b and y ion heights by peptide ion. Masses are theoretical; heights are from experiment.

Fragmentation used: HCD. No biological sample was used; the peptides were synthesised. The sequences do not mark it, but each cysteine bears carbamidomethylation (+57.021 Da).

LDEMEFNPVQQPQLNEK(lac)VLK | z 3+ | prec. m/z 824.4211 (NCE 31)
(147.113,249) [y1]
(229.118,513) [b2]
(260.197,186) [y2]
(358.161,375) [b3]
(359.265,151) [y3]
(522.308,53) [y8^2+]
(559.381,205) [y4]
(570.835,857) [y9^2+]
(618.244,247) [b5]
(688.424,121) [y5]
(765.312,89) [b6]
(796.954,150) [y13^2+]
(802.467,405) [y6]
(879.355,400) [b7]
(915.551,232) [y7]
(1043.609,24) [y8]
(1075.476,195) [b9]
(1106.533,85) [b18^2+]
(1140.662,1000) [y9]
(1203.535,54) [b10]
(1268.721,135) [y10]
(1396.779,94) [y11]
(1592.901,48) [y13]

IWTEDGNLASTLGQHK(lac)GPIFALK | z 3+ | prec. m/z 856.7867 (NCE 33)
(147.113,437) [y1]
(260.197,278) [y2]
(300.171,989) [b2]
(331.234,288) [y3]
(401.218,161) [b3]
(478.302,333) [y4]
(541.821,64) [y9^2+]
(634.362,146) [y11^2+]
(688.439,147) [y6]
(690.904,93) [y12^2+]
(702.309,57) [b6]
(741.427,156) [y13^2+]
(745.461,721) [y7]
(784.943,378) [y14^2+]
(820.462,544) [y15^2+]
(877.004,277) [y16^2+]
(934.025,182) [y17^2+]
(945.577,424) [y8]
(962.536,384) [y18^2+]
(1000.473,59) [b9]
(1020.050,367) [y19^2+]
(1082.636,411) [y9]
(1084.571,267) [y20^2+]
(1135.095,784) [y21^2+]
(1210.694,131) [y10]
(1228.134,78) [y22^2+]
(1267.716,779) [y11]
(1380.800,246) [y12]
(1481.848,283) [y13]
(1486.717,1000) [b14]
(1568.880,478) [y14]
(1639.917,315) [y15]
(1753.001,61) [y16]

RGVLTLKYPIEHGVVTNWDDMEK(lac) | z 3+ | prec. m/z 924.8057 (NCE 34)
(157.103,135) [b3^2+]
(348.177,1000) [y2]
(479.217,922) [y3]
(594.244,885) [y4]
(709.271,635) [y5]
(882.512,98) [b16^2+]
(895.350,468) [y6]
(1009.393,344) [y7]
(1110.441,750) [y8]
(1174.067,467) [y19^2+]
(1209.509,715) [y9]
(1277.642,191) [b22^2+]

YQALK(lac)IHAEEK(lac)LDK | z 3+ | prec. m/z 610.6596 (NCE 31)
(147.113,328) [y1]
(262.140,296) [y2]
(292.129,628) [b2]
(363.166,91) [b3]
(375.224,92) [y3]
(417.216,20) [y6^2+]
(521.264,173) [y8^2+]
(575.340,56) [y4]
(577.806,139) [y9^2+]
(677.864,277) [y10^2+]
(704.383,41) [y5]
(728.378,13) [b11^2+]
(734.406,224) [y11^2+]
(769.925,1000) [y12^2+]
(784.920,7) [b12^2+]
(789.451,14) [b6]
(833.425,126) [y6]
(833.954,66) [y13^2+]
(904.462,260) [y7]
(1041.521,487) [y8]
(1154.605,222) [y9]
(1354.721,35) [y10]

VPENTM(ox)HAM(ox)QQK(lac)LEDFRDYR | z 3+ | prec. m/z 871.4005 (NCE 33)
(175.119,186) [y1]
(197.128,40) [b2]
(326.171,35) [b3]
(338.182,1000) [y2]
(378.693,207) [y5^2+]
(453.209,27) [y3]
(756.379,54) [y5]
(785.386,46) [y11^2+]
(858.904,45) [y12^2+]
(871.398,96) [b14^2+]
(871.406,96) [y6]
(894.423,68) [y13^2+]
(962.952,67) [y14^2+]
(1080.496,62) [b17^2+]
(1138.010,46) [b18^2+]

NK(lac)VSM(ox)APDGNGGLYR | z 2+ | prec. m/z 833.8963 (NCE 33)
(175.119,642) [y1]
(315.166,1000) [b2]
(338.182,78) [y2]
(414.235,439) [b3]
(736.374,258) [y7]
(816.392,537) [b7]
(948.453,844) [y9]
(1019.490,302) [y10]
(1166.526,115) [y11]
(1253.558,168) [y12]
(1352.626,169) [y13]

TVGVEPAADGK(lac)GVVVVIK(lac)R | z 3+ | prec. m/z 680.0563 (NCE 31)
(175.119,418) [y1]
(201.123,502) [b2]
(258.145,444) [b3]
(294.197,83) [y4^2+]
(343.732,18) [y5^2+]
(357.213,207) [b4]
(375.235,249) [y2]
(393.266,44) [y6^2+]
(486.256,279) [b5]
(488.319,484) [y3]
(549.277,67) [b11^2+]
(571.369,62) [y9^2+]
(577.788,84) [b12^2+]
(587.388,903) [y4]
(627.322,44) [b13^2+]
(654.346,112) [b7]
(676.856,21) [b14^2+]
(686.456,1000) [y5]
(725.383,97) [b8]
(726.391,38) [b15^2+]
(775.925,22) [b16^2+]
(776.956,226) [y14^2+]
(785.524,988) [y6]
(832.467,4) [b17^2+]
(840.410,99) [b9]
(884.593,118) [y7]
(897.431,78) [b10]
(941.614,381) [y8]
(1097.547,108) [b11]
(1141.730,24) [y9]
(1154.569,169) [b12]
(1198.752,14) [y10]
(1253.637,119) [b13]
(1313.779,71) [y11]
(1352.706,24) [b14]
(1384.816,15) [y12]
(1552.906,7) [y14]

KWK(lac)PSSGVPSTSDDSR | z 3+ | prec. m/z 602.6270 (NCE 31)
(158.094,110) [b2^2+]
(175.119,844) [y1]
(262.151,637) [y2]
(340.646,20) [y6^2+]
(350.195,7) [b5^2+]
(377.178,118) [y3]
(393.711,28) [b6^2+]
(422.222,133) [b7^2+]
(432.688,962) [y8^2+]
(471.756,16) [b8^2+]
(492.205,155) [y4]
(515.298,84) [b3]
(579.237,125) [y5]
(614.322,13) [b11^2+]
(680.285,229) [y6]
(715.352,5) [b13^2+]
(767.317,340) [y7]
(786.414,26) [b6]
(816.381,8) [b15^2+]
(839.389,36) [y15^2+]
(843.436,281) [b7]
(864.369,1000) [y8]
(942.504,336) [b8]

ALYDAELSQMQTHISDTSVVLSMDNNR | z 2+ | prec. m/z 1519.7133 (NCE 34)
(403.205,1000) [y3]
(663.298,530) [b6]
(736.304,668) [y6]
(849.388,567) [y7]
(948.457,636) [y8]
(1235.605,463) [y11]
(1437.664,502) [y13]

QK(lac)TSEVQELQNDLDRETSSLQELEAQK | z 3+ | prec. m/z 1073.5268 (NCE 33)
(147.113,407) [y1]
(329.182,854) [b2]
(346.208,899) [y3]
(475.251,531) [y4]
(1052.511,489) [y18^2+]
(1109.053,547) [y19^2+]
(1173.575,628) [y20^2+]
(1287.138,470) [y22^2+]
(1445.699,1000) [y25^2+]